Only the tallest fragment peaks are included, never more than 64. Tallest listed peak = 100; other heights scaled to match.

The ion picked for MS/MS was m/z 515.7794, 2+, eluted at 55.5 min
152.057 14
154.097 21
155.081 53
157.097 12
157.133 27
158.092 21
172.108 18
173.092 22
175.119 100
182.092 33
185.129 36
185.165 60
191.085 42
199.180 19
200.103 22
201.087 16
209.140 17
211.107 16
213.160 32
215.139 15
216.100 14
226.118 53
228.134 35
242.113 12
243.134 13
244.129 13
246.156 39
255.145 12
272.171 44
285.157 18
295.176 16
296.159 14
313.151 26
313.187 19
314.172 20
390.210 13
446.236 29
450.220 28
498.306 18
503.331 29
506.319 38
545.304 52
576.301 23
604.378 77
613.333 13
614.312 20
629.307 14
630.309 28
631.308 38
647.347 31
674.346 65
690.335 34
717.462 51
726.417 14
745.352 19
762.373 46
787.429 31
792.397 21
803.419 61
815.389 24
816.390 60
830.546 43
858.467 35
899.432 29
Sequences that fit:
#1 ATALEVAEAR: secure
Calculated monoisotopic mass: 1029.5455 Da; Mass error: -1.2 ppm; Bond coverage: 7 of 9; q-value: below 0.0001; Organism: Ruegeria pomeroyi; Neutral mass: 1029.544 Da
Ions assigned: {"155.081": "b2-H2O", "158.092": "y1-NH3", "173.092": "b2", "175.119": "y1", "226.118": "b3-H2O", "244.129": "b3", "246.156": "y2", "296.159": "internal ALE-H2O", "314.172": "internal ALE", "446.236": "y4", "545.304": "y5", "674.346": "y6", "787.429": "y7", "858.467": "y8"}

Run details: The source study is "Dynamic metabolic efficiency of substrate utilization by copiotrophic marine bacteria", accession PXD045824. Species in the dataset: Alteromonas macleodii and Ruegeria pomeroyi DSS-3. Two copiotrophic marine bacteria, Ruegeria pomeroyi DSS-3 and Alteromonas macleodii MIT1002, were grown in batch culture on glucose, acetate, or both at equal carbon equivalents. Growth, uptake, respiration and gene and protein expression were followed through the growth cycle to understand determinants of bacterial growth and carbon use efficiency. Proteomes of biological triplicates were measured by label-free LC-MS/MS. Conditions of this sample: strain: DSS-3; material: cells; medium: glucose + acetate. Proteins were cut into peptides with trypsin. The experiment used Orbitrap Fusion as its mass spectrometer.